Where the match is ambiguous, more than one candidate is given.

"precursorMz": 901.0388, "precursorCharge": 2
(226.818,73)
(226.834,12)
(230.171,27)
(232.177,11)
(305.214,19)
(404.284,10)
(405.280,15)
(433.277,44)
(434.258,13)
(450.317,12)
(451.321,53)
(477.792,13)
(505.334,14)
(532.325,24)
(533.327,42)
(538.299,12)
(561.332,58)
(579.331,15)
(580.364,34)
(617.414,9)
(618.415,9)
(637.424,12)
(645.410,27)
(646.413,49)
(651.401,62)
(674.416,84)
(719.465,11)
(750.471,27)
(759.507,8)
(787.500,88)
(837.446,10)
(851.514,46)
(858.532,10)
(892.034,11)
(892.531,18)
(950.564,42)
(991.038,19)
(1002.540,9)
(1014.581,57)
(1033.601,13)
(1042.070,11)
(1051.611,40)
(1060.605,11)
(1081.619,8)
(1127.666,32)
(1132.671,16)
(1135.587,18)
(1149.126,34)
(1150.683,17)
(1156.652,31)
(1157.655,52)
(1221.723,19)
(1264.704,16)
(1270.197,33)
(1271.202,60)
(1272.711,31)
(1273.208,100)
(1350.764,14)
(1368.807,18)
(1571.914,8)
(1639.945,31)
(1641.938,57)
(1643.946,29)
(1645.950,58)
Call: (+304.21)-QQLLYTVAEK(+304.21), near certain
Mods: a TMTpro tag on the N-terminus and a TMTpro tag on K10 | Theoretical neutral mass: 1800.0642 Da | Error: -0.7 ppm | Cleavages seen: 9 of 9 | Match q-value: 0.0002 | Residues the ladder does not order: none
What each peak is: 787.500 b(4), 674.416 b(3), 651.401 y(3), 561.332 b(2), 1014.581 y(6), 451.321 y(1), 851.514 y(5), 433.277 b(1), 950.564 b(5), 1051.611 b(6), 580.364 y(2), 1127.666 y(7), 750.471 y(4), 1221.723 b(8), 305.214 cleaved tag, 1368.807 y(9), 892.531 precursor-NH3²⁺, 1150.683 b(7), 1132.671 b(7)-H2O, 405.280 a(1), 1350.764 b(9), 1033.601 b(6)-H2O, 892.034 precursor-H2O²⁺, 759.507 a(4)
Another precursor seems to contribute: (+304.21)-VTITPHVAAITRPAEAVEYISR [z=3] - 505.334 b(2), 538.299 y(4), 618.415 b(3), 719.465 b(4), 837.446 y(7)

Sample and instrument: Peptides were generated by digestion with trypsin. Analysis was carried out on Orbitrap Fusion Lumos.